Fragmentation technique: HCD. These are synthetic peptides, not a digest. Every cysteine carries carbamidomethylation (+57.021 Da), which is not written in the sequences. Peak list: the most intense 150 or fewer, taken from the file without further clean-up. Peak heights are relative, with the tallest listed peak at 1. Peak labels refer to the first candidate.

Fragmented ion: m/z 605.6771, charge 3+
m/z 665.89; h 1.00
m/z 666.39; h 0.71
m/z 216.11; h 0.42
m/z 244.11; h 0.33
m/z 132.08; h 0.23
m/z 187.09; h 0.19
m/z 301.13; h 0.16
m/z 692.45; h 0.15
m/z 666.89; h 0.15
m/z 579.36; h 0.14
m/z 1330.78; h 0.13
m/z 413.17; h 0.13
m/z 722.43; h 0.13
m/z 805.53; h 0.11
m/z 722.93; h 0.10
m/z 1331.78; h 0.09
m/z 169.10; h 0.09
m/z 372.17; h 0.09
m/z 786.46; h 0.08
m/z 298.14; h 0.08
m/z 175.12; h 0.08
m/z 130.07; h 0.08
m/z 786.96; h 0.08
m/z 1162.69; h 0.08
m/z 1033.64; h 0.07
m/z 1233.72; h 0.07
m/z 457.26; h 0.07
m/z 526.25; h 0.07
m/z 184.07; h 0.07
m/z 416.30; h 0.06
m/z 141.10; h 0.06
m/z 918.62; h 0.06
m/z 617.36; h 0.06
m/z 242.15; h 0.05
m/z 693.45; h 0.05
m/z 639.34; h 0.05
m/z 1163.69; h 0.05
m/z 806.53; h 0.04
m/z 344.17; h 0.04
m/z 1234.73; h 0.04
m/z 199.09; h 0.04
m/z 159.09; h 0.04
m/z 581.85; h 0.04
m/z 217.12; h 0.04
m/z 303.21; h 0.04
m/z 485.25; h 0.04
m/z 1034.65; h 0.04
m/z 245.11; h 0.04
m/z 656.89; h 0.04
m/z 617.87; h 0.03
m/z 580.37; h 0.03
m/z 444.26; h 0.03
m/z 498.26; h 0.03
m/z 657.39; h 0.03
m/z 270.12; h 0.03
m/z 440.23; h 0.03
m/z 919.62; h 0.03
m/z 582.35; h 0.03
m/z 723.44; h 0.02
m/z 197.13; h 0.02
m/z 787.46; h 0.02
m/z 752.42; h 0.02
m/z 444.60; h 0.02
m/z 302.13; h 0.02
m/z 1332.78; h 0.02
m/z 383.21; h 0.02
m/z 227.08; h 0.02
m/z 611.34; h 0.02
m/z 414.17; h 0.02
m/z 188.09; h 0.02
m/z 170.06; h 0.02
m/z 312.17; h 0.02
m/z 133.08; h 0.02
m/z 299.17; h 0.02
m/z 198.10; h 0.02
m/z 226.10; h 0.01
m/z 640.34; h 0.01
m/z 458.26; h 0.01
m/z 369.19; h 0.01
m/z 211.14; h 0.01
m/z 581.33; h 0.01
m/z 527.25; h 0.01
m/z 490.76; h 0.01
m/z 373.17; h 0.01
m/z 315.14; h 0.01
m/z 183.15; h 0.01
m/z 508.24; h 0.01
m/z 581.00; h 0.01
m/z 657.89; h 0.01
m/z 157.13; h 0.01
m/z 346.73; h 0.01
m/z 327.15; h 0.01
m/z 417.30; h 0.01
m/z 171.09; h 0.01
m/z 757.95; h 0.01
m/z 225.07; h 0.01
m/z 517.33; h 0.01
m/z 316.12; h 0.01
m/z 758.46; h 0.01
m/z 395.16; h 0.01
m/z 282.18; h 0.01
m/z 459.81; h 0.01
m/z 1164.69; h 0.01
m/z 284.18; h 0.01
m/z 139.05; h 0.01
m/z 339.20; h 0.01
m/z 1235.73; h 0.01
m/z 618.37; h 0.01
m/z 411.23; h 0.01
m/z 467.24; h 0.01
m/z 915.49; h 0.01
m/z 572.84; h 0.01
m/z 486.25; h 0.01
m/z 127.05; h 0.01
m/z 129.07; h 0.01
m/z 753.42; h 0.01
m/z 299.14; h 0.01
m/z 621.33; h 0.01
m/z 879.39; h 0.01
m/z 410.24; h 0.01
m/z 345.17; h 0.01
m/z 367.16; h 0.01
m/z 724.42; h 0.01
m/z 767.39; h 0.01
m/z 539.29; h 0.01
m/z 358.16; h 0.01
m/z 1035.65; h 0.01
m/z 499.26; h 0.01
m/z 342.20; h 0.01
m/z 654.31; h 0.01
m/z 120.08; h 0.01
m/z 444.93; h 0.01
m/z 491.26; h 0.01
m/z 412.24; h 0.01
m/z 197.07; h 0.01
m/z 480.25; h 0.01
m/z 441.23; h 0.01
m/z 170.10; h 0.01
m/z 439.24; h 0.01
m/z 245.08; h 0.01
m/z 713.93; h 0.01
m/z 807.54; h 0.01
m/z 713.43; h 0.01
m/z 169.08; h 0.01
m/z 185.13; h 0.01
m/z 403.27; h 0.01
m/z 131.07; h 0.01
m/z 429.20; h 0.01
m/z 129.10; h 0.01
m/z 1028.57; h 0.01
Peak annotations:
  175.12 y1
  303.21 y2
  416.30 y3
  579.36 y4
  692.45 y5
  346.73 y5++
  805.53 y6
  403.27 y6++
  918.62 y7
  459.81 y7++
  1033.64 y8
  517.33 y8++
  1162.69 y9
  581.85 y9++
  1233.72 y10
  617.36 y10++
  1330.78 y11
  665.89 y11++
  722.43 y12++
  757.95 y13++
  786.46 y14++
  244.11 b2
  301.13 b3
  372.17 b4
  485.25 b5
  572.84 y9-H2O++
  656.89 y11-H2O++
  713.43 y12-H2O++
  226.10 b2-H2O
  467.24 b5-H2O
  879.39 b9-H2O
  216.11 a2
  344.17 a4
  457.26 a5
  129.07 internal GA
  141.10 internal PA-CO
  157.13 internal AL-CO
  169.10 internal PA
  183.15 internal LP-CO
  185.13 internal AL
  211.14 internal LP
  242.15 internal GAL
  245.08 internal ED
  282.18 internal ALP
  298.14 internal PAE
  315.14 internal WGA
  316.12 internal AED
  339.20 internal GALP
  342.20 internal DLL
  358.16 internal EDL
  411.23 internal LPAE
  413.17 internal PAED
  429.20 internal AEDL
  526.25 internal PAEDL
  639.34 internal PAEDLL
  159.09 Imm-W
  170.10 internal PA isotope
  217.12 a2 isotope
  245.11 b2 isotope
  299.14 internal PAE isotope
  302.13 b3 isotope
  345.17 a4 isotope
  373.17 b4 isotope
  417.30 y3 isotope
  458.26 a5 isotope
  486.25 b5 isotope
  527.25 internal PAEDL isotope
  580.37 y4 isotope
  582.35 y9++ isotope
  617.87 y10++ isotope
  618.37 y10++ 2nd isotope
  640.34 internal PAEDLL isotope
  657.39 y11-H2O++ isotope
  657.89 y11-H2O++ 2nd isotope
  666.39 y11++ isotope
  666.89 y11++ 2nd isotope
  693.45 y5 isotope
  713.93 y12-H2O++ isotope
  722.93 y12++ isotope
  723.44 y12++ 2nd isotope
  758.46 y13++ isotope
  786.96 y14++ isotope
  787.46 y14++ 2nd isotope
  806.53 y6 isotope
  807.54 y6 2nd isotope
  919.62 y7 isotope
  1034.65 y8 isotope
  1035.65 y8 2nd isotope
  1163.69 y9 isotope
  1164.69 y9 2nd isotope
  1234.73 y10 isotope
  1235.73 y10 2nd isotope
  1331.78 y11 isotope
  1332.78 y11 2nd isotope
Hits:
1. GWGALPAEDLLLYLKR - 0.99
Modified residues: none
Calculated mass: 1814.0091 Da
Precursor mass error: +0.2 ppm
Intensity explained: 83%
Observed mass: 1814.009 Da